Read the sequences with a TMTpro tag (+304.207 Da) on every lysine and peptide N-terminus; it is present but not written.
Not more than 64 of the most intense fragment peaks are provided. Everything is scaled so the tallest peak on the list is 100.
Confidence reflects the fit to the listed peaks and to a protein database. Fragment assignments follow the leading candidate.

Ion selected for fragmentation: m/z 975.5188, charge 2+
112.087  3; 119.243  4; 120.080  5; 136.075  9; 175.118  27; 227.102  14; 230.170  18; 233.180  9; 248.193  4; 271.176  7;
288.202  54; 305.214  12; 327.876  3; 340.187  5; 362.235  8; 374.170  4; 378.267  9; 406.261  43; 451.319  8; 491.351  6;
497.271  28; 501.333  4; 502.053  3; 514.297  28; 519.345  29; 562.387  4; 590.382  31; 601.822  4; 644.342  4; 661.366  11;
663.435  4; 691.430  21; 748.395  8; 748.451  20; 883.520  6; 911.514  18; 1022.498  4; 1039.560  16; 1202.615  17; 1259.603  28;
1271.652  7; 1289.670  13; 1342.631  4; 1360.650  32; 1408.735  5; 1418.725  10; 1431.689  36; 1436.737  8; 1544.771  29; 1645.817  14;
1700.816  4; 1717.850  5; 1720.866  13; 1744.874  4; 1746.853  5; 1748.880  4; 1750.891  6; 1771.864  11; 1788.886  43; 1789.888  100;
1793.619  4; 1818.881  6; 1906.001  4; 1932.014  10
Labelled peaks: {"y1 +R": 175.118, "y2 +L": 288.202, "y4 +PE": 514.297, "y5 +F": 661.366, "y6 +S": 748.395, "y10": 1259.603, "y11 +T": 1360.650, "y12 +A": 1431.689, "y13 +L": 1544.771, "b1 +T": 406.261, "b2 +L": 519.345, "b3 +A": 590.382, "b4 +T": 691.430, "b5 +G": 748.451, "b6 +Y": 911.514, "b9 +QYS": 1289.670, "b10 +F": 1436.737, "y2-NH3": 271.176, "y4-NH3": 497.271, "y5-NH3": 644.342, "y8-NH3": 1022.498, "y11-H2O": 1342.631, "b2-H2O": 501.333, "b9-H2O": 1271.652, "b10-H2O": 1418.725, "b12-NH3": 1645.817, "a1": 378.267, "a2": 491.351, "a3": 562.387, "a4": 663.435, "a6": 883.520, "a10": 1408.735, "internal PE": 227.102, "internal PEL": 340.187, "internal FPE": 374.170, "imm. R-NH3": 112.087, "imm. F": 120.080, "imm. Y": 136.075, "tag ion": 305.214}
Best candidate: TLATGYQYSFPELR
ID confidence: high, 99%
Elemental formula: C84[13C]7H137N19[15N]2O26
Precursor error: +0.6 ppm
Intensity explained: 66%
Backbone bonds with an ion: 11 of 13
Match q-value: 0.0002
Organism: Mus musculus
Measured neutral mass: 1949.023 Da
Order taken from the database: Q7-Y8, P11-E12

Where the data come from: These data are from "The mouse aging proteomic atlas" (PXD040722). Material from Mus musculus was analysed. Experimental condition: strain: C57BL/6J; genotype: wild type; mixed in run: ages 6, 15, 24 and 30 months. The digestion used trypsin. Spectra from Orbitrap Fusion Lumos.